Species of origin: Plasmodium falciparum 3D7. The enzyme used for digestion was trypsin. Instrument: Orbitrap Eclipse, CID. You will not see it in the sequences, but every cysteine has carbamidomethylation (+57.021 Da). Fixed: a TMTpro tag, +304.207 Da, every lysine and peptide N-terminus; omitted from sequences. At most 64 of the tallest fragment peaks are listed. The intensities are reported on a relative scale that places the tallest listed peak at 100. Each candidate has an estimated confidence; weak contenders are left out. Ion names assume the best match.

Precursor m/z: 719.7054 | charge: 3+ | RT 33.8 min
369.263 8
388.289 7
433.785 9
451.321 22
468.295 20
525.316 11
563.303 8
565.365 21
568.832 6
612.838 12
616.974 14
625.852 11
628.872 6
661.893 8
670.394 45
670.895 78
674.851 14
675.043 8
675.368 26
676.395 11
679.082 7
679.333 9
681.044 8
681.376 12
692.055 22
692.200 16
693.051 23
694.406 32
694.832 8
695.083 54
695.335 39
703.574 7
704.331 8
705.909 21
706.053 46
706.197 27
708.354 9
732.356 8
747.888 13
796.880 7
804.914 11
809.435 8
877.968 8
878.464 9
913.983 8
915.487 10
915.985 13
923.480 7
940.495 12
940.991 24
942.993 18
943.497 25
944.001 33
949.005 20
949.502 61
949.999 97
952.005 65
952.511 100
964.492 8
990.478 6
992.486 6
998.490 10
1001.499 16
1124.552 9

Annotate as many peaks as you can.
- y1, 451.321
- y2, 565.365
- y3, 694.406
- y4, 809.435
- y5, 923.480
- y7, 1124.552
- b1++, 369.263
- b2++, 433.785
- b7++, 732.356
- b8++, 796.880
- y3-H2O, 676.395
- b3-H3PO4++, 468.295
- b4-H3PO4++, 525.316
- b5-H3PO4++, 568.832
- b6-H3PO4++, 625.852
- b8-H3PO4++, 747.888
- b9-H3PO4++, 804.914

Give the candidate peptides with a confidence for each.
KES[Phospho]NSNDENK
Probability correct: 0.99
Alternative assignments: n/a

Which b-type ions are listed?
b1, b2, b7 and b8.